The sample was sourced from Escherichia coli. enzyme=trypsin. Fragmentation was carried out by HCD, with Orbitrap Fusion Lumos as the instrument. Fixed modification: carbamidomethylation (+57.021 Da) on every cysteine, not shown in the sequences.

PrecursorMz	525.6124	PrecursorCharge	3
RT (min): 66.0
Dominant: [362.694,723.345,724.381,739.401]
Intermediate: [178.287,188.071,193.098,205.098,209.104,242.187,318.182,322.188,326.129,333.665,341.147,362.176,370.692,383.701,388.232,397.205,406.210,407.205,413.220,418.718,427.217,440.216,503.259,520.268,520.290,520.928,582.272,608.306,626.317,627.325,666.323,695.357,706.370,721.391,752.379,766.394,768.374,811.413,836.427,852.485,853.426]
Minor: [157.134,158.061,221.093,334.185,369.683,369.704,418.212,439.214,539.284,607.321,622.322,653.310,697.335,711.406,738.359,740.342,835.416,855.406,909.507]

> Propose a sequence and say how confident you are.
VPQDVSLIGYDNVR
Chance of being right: 99%

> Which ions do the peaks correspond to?
y5(2+) at 333.665, int PQD at 341.147, y6(2+) at 362.176, y3 at 388.232, y7(2+) at 418.718, b4 at 440.216, y4 at 503.259, b5 at 539.284, b6-H2O at 608.306, b6 at 626.317, y5 at 666.323, a7 at 711.406, b7-H2O at 721.391, y6 at 723.345, b7 at 739.401, y7 at 836.427, b8 at 852.485, b9 at 909.507

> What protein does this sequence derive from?
HTH-type transcriptional repressor PurR (purR, P0ACP8), residues 265 to 278.

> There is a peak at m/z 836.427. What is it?
m/z 836.427 corresponds to y7, i.e. the last 7 residues (IGYDNVR), charge 1+.

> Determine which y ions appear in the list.
y3, y4, y5, y6 and y7.

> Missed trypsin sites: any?
None were missed.